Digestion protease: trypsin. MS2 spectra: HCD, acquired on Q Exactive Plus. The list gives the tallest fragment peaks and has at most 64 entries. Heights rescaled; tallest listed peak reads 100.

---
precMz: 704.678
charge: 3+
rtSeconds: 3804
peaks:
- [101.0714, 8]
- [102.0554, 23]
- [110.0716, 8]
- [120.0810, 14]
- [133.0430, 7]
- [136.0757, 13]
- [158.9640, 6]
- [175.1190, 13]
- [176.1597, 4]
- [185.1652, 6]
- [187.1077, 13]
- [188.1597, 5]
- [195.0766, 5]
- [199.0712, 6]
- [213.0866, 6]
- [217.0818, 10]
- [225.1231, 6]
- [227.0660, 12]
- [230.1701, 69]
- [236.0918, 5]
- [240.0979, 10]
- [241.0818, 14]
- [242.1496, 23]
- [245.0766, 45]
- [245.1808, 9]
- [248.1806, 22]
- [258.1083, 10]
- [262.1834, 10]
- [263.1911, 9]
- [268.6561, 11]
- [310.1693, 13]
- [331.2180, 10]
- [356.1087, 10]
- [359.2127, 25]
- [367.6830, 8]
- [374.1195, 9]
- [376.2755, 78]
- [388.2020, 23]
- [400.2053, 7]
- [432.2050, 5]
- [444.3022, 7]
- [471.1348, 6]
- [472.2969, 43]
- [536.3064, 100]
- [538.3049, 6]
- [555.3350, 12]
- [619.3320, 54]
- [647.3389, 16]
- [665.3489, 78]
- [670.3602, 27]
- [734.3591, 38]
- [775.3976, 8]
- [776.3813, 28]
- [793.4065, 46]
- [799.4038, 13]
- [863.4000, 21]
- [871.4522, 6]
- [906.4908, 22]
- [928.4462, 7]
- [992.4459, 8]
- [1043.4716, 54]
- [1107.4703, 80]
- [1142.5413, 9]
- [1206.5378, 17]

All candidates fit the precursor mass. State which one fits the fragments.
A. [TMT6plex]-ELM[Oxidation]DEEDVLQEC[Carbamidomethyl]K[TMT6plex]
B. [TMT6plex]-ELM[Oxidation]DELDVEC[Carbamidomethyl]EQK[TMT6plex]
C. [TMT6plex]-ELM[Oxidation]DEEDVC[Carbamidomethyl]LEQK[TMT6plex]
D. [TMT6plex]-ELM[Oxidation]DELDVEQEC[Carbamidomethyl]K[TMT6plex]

[TMT6plex]-ELM[Oxidation]DEEDVLQEC[Carbamidomethyl]K[TMT6plex], labeled A.

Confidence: almost certain
Fragment assignments:
101.0714: Q immonium
102.0554: E immonium
133.0430: C(cam) immonium
217.0818: internal DE-CO
227.0660: internal DE-H2O
230.1701: cleaved tag
240.0979: internal QE-H2O
242.1496: internal LQ
245.0766: internal DE
258.1083: internal QE
268.6561: y2++
331.2180: a1
356.1087: internal DEE-H2O
359.2127: b1
374.1195: internal DEE
376.2755: y1
388.2020: y4-H2O++
444.3022: a2
472.2969: b2
536.3064: y2
555.3350: b3-CH4SO
619.3320: b3
647.3389: y3-H2O
665.3489: y3
670.3602: b4-CH4SO
734.3591: b4
775.3976: y4-H2O
776.3813: y4-NH3
793.4065: y4
799.4038: b5-CH4SO
863.4000: b5
906.4908: y5
928.4462: b6-CH4SO
992.4459: b6
1043.4716: b7-CH4SO
1107.4703: b7
1142.5413: b8-CH4SO
1206.5378: b8